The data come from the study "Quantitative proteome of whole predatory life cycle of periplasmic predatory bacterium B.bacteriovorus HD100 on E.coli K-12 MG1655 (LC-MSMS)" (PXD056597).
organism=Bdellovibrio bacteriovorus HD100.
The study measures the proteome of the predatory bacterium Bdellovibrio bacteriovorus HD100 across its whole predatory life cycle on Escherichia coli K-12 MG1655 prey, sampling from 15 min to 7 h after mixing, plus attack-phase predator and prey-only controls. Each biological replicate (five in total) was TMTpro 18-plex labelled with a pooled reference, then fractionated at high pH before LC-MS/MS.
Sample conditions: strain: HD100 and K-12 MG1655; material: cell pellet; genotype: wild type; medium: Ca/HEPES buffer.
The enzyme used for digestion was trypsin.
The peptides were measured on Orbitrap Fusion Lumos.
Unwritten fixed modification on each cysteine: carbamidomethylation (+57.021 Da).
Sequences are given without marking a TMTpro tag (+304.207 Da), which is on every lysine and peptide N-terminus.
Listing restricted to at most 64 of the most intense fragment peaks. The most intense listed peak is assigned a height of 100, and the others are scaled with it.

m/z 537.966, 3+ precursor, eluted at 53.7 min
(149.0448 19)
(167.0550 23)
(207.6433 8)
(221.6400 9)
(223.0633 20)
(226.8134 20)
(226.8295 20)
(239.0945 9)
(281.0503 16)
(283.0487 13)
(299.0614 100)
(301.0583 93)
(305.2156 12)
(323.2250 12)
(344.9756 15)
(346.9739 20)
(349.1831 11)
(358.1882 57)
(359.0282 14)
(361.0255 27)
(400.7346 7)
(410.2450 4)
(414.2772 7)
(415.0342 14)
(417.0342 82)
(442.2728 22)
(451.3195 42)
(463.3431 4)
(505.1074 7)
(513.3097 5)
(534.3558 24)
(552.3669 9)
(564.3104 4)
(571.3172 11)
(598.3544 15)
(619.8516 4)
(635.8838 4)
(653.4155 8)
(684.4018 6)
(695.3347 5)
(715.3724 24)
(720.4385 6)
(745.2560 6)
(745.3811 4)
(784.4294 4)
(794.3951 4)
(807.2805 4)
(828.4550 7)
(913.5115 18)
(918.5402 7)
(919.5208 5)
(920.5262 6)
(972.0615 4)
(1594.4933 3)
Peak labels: 221.6400 [b1 2+]; 305.2156 [cleaved tag]; 349.1831 [b4-H2O 2+]; 358.1882 [b4 2+]; 414.2772 [a1]; 442.2728 [b1]; 451.3195 [y1]; 513.3097 [b2]; 534.3558 [y2-CH4SO]; 598.3544 [y2]; 715.3724 [b4]; 720.4385 [y3-CH4SO]; 784.4294 [y3]; 828.4550 [b5]
Plausible peptides: {"HASDLWM(ox)K": "99%"}
Mods: oxidation on M7 | Elemental formula: C60[13C]14H116N14[15N]4O19S | Matched intensity: 27% | Bond coverage: 6 of 7 | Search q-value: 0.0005 | Order taken from the database: S3-D4